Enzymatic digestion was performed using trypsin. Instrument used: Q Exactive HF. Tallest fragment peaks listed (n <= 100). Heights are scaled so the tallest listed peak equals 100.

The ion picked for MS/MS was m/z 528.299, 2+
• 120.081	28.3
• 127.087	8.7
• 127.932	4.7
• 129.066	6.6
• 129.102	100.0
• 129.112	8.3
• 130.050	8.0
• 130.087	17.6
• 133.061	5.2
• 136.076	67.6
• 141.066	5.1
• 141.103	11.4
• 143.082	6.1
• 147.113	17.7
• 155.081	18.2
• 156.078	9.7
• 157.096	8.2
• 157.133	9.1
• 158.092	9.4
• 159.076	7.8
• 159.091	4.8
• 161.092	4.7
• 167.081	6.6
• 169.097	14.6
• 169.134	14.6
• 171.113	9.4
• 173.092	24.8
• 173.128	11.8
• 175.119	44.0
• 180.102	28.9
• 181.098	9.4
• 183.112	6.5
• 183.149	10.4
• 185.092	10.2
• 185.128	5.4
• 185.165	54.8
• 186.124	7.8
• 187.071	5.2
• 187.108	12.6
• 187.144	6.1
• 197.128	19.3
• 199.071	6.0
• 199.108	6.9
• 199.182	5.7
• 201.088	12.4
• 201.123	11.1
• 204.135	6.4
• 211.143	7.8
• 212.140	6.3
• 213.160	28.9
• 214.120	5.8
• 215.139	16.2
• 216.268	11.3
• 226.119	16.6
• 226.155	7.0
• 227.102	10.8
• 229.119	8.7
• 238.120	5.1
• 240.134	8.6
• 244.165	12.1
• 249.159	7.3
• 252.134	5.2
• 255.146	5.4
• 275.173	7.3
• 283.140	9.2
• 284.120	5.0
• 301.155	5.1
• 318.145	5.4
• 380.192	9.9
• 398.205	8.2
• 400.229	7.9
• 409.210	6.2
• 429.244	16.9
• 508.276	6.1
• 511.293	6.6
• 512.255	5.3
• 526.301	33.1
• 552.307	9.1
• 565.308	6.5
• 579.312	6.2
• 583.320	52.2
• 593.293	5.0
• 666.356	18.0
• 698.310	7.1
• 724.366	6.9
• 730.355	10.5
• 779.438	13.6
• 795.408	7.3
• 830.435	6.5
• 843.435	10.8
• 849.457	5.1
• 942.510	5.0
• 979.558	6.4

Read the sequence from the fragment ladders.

Converting the precursor at m/z 528.299 (2+) to neutral mass gives 1054.583 Da.

Series: y; read from: C-terminus; start: water plus a proton (19.018):
y1 147.113: +128.095 = K
y2 204.135: +57.022 = G
y3 275.173: +71.038 = A
y5 429.244: +154.071 = tentatively G + P, order unknown
y6 526.301: +97.057 = P
y7 583.320: +57.019 = G
y8 730.355: +147.035 = M(+15.99)
y9 843.435: +113.080 = L/I
y10 942.510: +99.075 = V
Remainder from the last y ion to MH+: 113.08 = L/I

Putting the steps together: LVLM[+15.9949]GP<154.071>AGK. This is not a full sequence. Any L could be I.

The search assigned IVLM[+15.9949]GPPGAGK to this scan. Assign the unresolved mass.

154.071 Da is PG, whose residues add up to 154.074.
The peptide's calculated mass is 1054.585 Da.

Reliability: high
Assigned peaks: 129.102 = y1-H2O | 130.087 = y1-NH3 | 147.113 = y1 | 185.165 = a2 | 186.124 = y2-H2O | 187.108 = y2-NH3 | 204.135 = y2 | 213.160 = b2 | 226.119 = int PGA | 252.134 = int GPP | 275.173 = y3 | 283.140 = int PGAG | 380.192 = int PPGAG | 429.244 = y5 | 526.301 = y6 | 583.320 = y7 | 666.356 = y8-CH4SO | 730.355 = y8 | 779.438 = y9-CH4SO | 843.435 = y9 | 942.510 = y10